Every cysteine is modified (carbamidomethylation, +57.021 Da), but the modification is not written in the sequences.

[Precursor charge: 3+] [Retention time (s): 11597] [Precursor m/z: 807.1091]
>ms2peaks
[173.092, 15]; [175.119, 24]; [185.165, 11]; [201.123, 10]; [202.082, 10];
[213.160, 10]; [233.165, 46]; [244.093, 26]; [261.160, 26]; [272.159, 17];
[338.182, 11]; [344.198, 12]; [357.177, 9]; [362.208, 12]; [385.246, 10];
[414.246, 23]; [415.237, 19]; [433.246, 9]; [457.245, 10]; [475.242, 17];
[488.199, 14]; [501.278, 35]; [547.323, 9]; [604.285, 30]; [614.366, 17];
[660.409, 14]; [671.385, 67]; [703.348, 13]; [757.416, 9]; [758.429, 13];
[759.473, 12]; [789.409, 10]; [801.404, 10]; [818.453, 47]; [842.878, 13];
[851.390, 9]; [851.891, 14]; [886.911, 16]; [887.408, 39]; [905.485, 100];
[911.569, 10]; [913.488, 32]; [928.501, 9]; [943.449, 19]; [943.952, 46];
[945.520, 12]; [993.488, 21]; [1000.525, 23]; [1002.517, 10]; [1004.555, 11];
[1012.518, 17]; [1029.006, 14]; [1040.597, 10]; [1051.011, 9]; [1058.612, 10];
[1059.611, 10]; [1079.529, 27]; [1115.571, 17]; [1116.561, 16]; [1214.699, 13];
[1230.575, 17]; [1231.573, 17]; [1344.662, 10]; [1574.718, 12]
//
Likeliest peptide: ENLPGVHVVLGVSNVSFGLSPAAR
Confidence in the match: 99%
Mass error: +1.5 ppm; Cleavages seen: 12 of 23; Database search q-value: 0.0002; Neutral mass: 2418.305 Da
Identified fragments:
y1 175.119
b2 244.093
b3 357.177
y4 414.246
y5 501.278
y6 614.366
y7 671.385
y8 818.453
y9 905.485
b9 945.520
y10 1004.555
b10-H2O 1040.597
b12 1214.699
Another precursor seems to contribute: LFTAVLAQDDLDDSPLVEHYR, charge 3, m/z 806.40; its peaks: b2 261.160, y2 338.182, b3 362.208, b4 433.246, y3 475.242, y4 604.285, y7 913.488, y8 1000.525, y10 1230.575

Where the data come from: Sample details: organism: Synechococcus; treatment: cyanophage infection. Proteins were subjected to digestion with trypsin. Tandem mass spectra were obtained on Q Exactive by means of HCD fragmentation.